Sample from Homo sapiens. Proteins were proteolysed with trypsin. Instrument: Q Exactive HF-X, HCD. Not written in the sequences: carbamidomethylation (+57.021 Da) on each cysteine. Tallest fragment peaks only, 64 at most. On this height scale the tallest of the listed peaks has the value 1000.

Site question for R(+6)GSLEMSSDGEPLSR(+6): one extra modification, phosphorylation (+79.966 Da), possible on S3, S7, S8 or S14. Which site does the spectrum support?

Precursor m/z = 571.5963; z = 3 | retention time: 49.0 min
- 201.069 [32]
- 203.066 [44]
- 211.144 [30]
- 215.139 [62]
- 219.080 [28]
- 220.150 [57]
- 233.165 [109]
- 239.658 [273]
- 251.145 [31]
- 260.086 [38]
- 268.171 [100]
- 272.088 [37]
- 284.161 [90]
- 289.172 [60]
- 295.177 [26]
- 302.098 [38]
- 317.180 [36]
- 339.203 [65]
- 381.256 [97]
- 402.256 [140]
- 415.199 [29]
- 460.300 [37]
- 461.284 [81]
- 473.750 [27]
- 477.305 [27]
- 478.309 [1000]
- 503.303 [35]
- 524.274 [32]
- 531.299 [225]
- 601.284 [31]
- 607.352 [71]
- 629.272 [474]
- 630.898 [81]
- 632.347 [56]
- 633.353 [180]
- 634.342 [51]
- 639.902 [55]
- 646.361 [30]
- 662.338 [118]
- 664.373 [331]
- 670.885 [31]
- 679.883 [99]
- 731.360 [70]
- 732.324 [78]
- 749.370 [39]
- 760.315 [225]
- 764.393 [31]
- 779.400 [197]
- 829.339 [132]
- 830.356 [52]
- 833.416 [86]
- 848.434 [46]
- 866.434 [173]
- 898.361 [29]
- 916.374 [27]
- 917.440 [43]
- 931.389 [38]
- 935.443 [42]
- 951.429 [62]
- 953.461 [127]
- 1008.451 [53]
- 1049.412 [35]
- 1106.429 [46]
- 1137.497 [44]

Position of the modification: S3. Written out: R(+6)GS(ph)LEMSSDGEPLSR(+6). The site that agrees with b(5) at 629.272, b(6) at 760.315 and y(9) at 953.461 is S3 and not S7. b(5) at 629.272, b(6) at 760.315 and y(8) at 866.434 can be explained by S3 but not by S8. The ion evidence from y(4) at 478.309, b(5) at 629.272 and y(6) at 664.373 matches a modified S3 and not a modification on S14.

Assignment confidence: 99%
Peak identities: 201.069 int MS-H2O | 203.066 int SD | 211.144 int PL | 219.080 int MS | 220.150 b(2) | 239.658 y(4)^2 | 251.145 y(2)-NH3 | 260.086 int SDG | 268.171 y(2) | 289.172 b(3)-H3PO4 | 295.177 y(5)-H2O^2 | 302.098 int DGE | 381.256 y(3) | 402.256 b(4)-H3PO4 | 460.300 y(4)-H2O | 461.284 y(4)-NH3 | 478.309 y(4) | 531.299 b(5)-H3PO4 | 601.284 a(5) | 607.352 y(5) | 629.272 b(5) | 646.361 y(6)-H2O | 662.338 b(6)-H3PO4 | 664.373 y(6) | 732.324 a(6) | 749.370 b(7)-H3PO4 | 760.315 b(6) | 779.400 y(7) | 829.339 b(7)-H2O | 866.434 y(8) | 916.374 b(8)-H2O | 951.429 b(9)-H3PO4 | 953.461 y(9) | 1008.451 b(10)-H3PO4 | 1049.412 b(9) | 1106.429 b(10) | 1137.497 b(11)-H3PO4